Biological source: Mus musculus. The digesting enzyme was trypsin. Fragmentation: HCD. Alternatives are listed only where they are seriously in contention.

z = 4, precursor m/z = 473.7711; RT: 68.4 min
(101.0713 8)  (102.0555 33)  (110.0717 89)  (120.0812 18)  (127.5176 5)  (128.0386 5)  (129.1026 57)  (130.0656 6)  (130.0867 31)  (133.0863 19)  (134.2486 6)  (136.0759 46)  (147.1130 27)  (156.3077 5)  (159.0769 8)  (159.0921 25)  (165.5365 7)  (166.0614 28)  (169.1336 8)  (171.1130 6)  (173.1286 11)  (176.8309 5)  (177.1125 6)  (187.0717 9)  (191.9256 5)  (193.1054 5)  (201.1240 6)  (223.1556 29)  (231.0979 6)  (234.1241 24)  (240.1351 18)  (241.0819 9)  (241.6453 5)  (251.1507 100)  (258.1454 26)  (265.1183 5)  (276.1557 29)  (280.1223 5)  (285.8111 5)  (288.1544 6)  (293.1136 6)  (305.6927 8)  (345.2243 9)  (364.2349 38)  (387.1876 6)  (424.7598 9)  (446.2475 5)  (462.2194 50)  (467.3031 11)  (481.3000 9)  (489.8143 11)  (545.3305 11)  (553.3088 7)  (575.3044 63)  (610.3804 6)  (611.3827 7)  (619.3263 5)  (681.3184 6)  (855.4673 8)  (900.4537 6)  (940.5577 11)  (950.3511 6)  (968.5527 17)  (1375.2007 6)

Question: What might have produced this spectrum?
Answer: LHLITRNLQEVLGEEK (prob. 0.99)

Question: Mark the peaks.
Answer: {"101.0713": "Q immonium", "102.0555": "E immonium", "110.0717": "H immonium", "129.1026": "y1-H2O", "130.0867": "y1-NH3", "147.1130": "y1", "159.0769": "internal GE-CO", "171.1130": "internal LG", "187.0717": "internal GE", "223.1556": "a2", "251.1507": "b2", "258.1454": "y2-H2O", "276.1557": "y2", "288.1544": "y5^2", "364.2349": "b3", "387.1876": "y3-H2O", "424.7598": "b7^2", "462.2194": "y4", "481.3000": "b8^2", "545.3305": "b9^2", "575.3044": "y5"}

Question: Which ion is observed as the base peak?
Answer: The identity of the m/z 251.1507 peak is b2: the first 2 residues (LH), charge 1+.

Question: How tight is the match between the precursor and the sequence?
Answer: With a calculated m/z of 473.7705, the error comes to +1.4 ppm.

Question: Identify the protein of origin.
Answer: Tyrosine--tRNA ligase, cytoplasmic (Yars1, Q91WQ3), residues 11 to 26.

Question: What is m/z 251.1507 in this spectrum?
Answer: m/z 251.1507 is b2: the first 2 residues (LH), charge 1+.